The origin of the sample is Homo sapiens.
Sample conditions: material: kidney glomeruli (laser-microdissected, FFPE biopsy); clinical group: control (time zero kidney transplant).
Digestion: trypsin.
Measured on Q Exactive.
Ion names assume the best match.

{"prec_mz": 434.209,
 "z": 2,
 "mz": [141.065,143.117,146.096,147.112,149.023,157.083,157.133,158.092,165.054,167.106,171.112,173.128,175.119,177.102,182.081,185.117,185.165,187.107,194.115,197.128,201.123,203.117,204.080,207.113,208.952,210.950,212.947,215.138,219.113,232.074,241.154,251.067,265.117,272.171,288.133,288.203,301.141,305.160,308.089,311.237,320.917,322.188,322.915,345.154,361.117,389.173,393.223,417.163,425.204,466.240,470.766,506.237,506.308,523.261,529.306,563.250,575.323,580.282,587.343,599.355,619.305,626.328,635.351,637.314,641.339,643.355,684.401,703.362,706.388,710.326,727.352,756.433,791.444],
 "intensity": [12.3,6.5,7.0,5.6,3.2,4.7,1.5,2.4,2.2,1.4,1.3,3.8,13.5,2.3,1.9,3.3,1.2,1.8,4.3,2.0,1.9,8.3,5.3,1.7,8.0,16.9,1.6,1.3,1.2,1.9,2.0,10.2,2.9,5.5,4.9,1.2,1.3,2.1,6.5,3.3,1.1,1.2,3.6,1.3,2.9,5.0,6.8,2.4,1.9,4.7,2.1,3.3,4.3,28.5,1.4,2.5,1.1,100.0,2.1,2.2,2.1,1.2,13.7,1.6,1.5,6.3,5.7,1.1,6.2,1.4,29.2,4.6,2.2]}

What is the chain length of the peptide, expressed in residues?
Number of residues: 8.

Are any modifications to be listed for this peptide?
None.

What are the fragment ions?
  175.119 y1 +R
  322.188 y2 +F
  466.240 y4 +SG
  523.261 y5 +G
  345.154 b3 +ASW
  158.092 y1-NH3
  305.160 y2-NH3
  506.237 y5-NH3
  141.065 b2-H2O
  425.204 prec-H2O++

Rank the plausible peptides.
#1 ASWGSGFR [good]

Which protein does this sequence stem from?
NLR family member X1 (NLRX1, Q86UT6), residues 10 to 17.